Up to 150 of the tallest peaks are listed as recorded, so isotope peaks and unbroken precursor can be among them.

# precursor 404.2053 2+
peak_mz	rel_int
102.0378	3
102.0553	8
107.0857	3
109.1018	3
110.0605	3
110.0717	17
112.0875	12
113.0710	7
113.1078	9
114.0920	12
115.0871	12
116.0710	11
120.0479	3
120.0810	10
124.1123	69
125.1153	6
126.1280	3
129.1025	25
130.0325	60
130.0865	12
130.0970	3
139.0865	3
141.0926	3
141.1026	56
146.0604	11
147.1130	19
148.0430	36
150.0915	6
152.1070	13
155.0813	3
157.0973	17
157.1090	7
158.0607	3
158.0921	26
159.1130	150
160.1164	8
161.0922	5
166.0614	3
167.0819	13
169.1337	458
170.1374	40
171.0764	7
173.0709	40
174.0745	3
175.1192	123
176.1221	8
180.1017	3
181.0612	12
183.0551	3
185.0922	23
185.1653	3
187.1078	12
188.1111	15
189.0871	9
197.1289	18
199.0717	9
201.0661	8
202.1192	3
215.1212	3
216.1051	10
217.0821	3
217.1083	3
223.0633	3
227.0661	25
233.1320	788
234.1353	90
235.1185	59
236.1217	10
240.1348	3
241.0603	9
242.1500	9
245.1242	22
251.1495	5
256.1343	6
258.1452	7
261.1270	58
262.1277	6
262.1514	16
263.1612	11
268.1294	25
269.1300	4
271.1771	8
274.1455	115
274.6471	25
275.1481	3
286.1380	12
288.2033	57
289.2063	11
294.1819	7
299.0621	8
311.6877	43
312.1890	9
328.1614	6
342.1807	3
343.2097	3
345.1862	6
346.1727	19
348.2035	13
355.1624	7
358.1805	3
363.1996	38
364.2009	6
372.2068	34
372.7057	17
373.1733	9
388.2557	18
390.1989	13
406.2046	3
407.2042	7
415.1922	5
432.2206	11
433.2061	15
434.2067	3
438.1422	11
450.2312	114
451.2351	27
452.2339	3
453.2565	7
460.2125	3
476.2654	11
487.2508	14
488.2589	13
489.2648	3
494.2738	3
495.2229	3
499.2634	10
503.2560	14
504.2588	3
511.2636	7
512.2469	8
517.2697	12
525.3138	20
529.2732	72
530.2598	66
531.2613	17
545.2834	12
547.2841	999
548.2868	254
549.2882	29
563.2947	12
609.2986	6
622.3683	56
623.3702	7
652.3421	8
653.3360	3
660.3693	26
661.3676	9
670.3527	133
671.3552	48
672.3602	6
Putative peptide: M[Oxidation]LPSTSR
ID confidence: secure
Molecular formula: C32H58N10O12S; Monoisotopic mass: 806.3956 Da; Precursor mass error: +0.5 ppm; Matched intensity: 62%; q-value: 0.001; Protein: 26S proteasome non-ATPase regulatory subunit 3 (PSMD3, O43242); Residues: 100-106; Taxon: Homo sapiens; Measured neutral mass: 806.396 Da; Order taken from the database: none
Marked peaks:
- 547.2841: y5
- 233.1320: a2
- 548.2868: y5 M+1
- 175.1192: y1
- 274.1455: y5++
- 450.2312: y4
- 234.1353: a2 M+1
- 529.2732: y5-H2O
- 530.2598: y5-NH3
- 261.1270: b2
- 363.1996: y3
- 372.2068: p-CH4SO++
- 549.2882: y5 M+2
- 451.2351: y4 M+1
- 158.0921: y1-NH3
- 660.3693: y6
- 268.1294: int. PST-H2O
- 274.6471: y5++ M+1
- 185.0922: int. PS
- 245.1242: y2-NH3
- 346.1727: y3-NH3
- 197.1289: b2-CH4SO
- 531.2613: y5-NH3 M+1
- 372.7057: p-CH4SO++ M+1
- 157.0973: int. PS-CO
- 262.1514: y2
- 433.2061: y4-NH3
- 167.0819: int. PS-H2O
- 286.1380: int. PST
- 112.0875: Imm-R-NH3
- 432.2206: y4-H2O
- 189.0871: int. ST
- 373.1733: int. PSTS
- 661.3676: y6 M+1
- 176.1221: y1 M+1
- 157.1090: y1-H2O
- 171.0764: int. ST-H2O
- 294.1819: b3-CH4SO
- 345.1862: y3-H2O
- 364.2009: y3 M+1
- 262.1277: b2 M+1
- 161.0922: int. ST-CO
- 269.1300: int. PST-H2O M+1
- 358.1805: b3
- 452.2339: y4 M+2
- 275.1481: y5++ M+2
- 120.0479: a1
- 434.2067: y4-NH3 M+1

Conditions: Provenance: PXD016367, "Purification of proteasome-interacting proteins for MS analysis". Sample source (organism): Homo sapiens. Proteins were proteolysed with trypsin. MS instrument: Q Exactive | fragmentation: HCD.